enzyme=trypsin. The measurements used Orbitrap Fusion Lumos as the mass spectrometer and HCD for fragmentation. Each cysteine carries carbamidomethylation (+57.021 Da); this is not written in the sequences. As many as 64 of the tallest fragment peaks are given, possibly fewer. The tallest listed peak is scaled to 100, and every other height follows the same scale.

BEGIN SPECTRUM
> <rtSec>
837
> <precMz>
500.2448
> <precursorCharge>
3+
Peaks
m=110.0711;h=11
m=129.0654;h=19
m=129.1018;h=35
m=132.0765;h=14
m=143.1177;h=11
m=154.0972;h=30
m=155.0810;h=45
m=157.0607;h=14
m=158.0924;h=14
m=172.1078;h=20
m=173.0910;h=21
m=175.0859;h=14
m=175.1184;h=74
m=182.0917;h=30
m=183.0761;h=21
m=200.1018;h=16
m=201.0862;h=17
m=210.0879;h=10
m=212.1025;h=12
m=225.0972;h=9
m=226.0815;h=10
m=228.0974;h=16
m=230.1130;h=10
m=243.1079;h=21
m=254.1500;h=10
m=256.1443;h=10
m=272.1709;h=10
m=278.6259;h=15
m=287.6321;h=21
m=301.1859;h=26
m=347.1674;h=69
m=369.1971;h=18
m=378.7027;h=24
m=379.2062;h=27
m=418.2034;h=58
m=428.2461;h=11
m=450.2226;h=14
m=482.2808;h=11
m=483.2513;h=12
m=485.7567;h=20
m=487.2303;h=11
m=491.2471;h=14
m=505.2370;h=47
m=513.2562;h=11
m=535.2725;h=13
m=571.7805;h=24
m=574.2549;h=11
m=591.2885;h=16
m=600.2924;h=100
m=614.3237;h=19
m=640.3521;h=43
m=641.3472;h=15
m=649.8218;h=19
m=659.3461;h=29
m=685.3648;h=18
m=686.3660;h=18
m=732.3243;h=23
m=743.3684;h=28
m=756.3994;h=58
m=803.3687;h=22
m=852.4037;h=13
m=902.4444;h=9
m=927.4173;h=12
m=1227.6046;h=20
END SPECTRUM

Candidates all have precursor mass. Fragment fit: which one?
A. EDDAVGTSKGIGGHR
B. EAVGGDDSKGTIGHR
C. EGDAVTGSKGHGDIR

B, sequence EAVGGDDSKGTIGHR. b and y ions matched to peaks: 2 for A, 10 for B and 1 for C.

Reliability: 99%
Ion assignments: imm. H (110.0711) | y1-NH3+ (158.0924) | a2+ (173.0910) | y1+ (175.1184) | b2-H2O+ (183.0761) | b2+ (201.0862) | y3+ (369.1971) | y8++ (428.2461) | y4+ (482.2808) | y9++ (485.7567) | y11++ (571.7805) | y12-H2O++ (591.2885) | y12++ (600.2924) | y6+ (640.3521) | y13++ (649.8218)